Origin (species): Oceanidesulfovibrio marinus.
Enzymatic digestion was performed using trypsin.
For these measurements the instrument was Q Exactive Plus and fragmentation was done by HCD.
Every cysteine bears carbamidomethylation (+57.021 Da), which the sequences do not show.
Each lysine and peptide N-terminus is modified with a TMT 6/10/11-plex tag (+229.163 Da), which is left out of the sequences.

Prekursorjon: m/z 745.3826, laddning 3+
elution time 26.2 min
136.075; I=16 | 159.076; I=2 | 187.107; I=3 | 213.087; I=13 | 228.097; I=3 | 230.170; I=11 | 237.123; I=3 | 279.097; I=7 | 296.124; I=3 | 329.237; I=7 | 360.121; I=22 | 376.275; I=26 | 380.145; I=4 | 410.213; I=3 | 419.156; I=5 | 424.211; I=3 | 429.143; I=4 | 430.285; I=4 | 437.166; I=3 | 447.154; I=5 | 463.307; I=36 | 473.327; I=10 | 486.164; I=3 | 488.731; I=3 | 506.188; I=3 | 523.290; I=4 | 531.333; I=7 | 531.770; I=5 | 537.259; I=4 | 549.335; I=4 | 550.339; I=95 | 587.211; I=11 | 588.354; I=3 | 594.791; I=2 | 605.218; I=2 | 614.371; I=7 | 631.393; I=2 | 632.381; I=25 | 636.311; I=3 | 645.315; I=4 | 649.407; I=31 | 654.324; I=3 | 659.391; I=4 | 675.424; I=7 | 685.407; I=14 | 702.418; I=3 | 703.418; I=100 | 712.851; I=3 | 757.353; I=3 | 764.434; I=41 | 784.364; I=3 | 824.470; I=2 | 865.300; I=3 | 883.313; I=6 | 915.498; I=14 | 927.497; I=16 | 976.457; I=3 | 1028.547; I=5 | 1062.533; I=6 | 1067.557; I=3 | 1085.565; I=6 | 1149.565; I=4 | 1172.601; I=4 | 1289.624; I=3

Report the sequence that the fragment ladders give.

The 3+ precursor ion, m/z 745.3826, has neutral mass 2233.126 Da.

Stepping through the y ions from the C-terminus, beginning from water plus a proton (19.018):
y1 376.275: +357.257 = K(+229.16)
y2 463.307: +87.032 = S
y3 550.339: +87.032 = S
y4 649.407: +99.068 = V
y5 764.434: +115.027 = D
y6 927.497: +163.063 = Y
y7 1028.547: +101.050 = T
y8 1085.565: +57.018 = G
y9 1172.601: +87.036 = S
Spacing between the final y ion and MH+: 1061.53 = a gap, left open

The b ions, taken from the N-terminus, build up from a proton (1.007):
b1 329.237: +328.230 = V with the terminal +229.16
b2 430.285: +101.048 = T
b3 531.333: +101.048 = T
b4 632.381: +101.048 = T
b5 703.418: +71.037 = A
b7 915.498: +212.080 = perhaps D + P (order unknown)
b8 1062.533: +147.035 = M(+15.99)
b9 1149.565: +87.032 = S

From these steps alone: VTTTA<212.080>M(+15.99)SGTYDVSSK.

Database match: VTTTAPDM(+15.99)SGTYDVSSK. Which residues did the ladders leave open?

Gap 212.080 -> PD (212.080)
The peptide's calculated mass is 2233.119 Da.

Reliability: 0.99
Fragment matches:
  136.08 Y immonium
  159.08 int. GT
  187.11 int. VS
  213.09 int. PD
  230.17 cleaved tag
  279.10 int. YD
  329.24 b_1
  360.12 int. PDM(+15.99)
  376.28 y_1
  380.15 int. TYD
  430.29 b_2
  437.17 int. GTYD
  447.15 int. PDM(+15.99)S
  463.31 y_2
  531.33 b_3
  550.34 y_3
  614.37 b_4-H2O
  631.39 y_4-H2O
  632.38 b_4
  649.41 y_4
  675.42 a_5
  685.41 b_5-H2O
  703.42 b_5
  757.35 y_12-H2O++
  764.43 y_5
  915.50 b_7
  927.50 y_6
  1028.55 y_7
  1062.53 b_8
  1067.56 y_8-H2O
  1085.57 y_8
  1149.57 b_9
  1172.60 y_9
  1289.62 b_11-H2O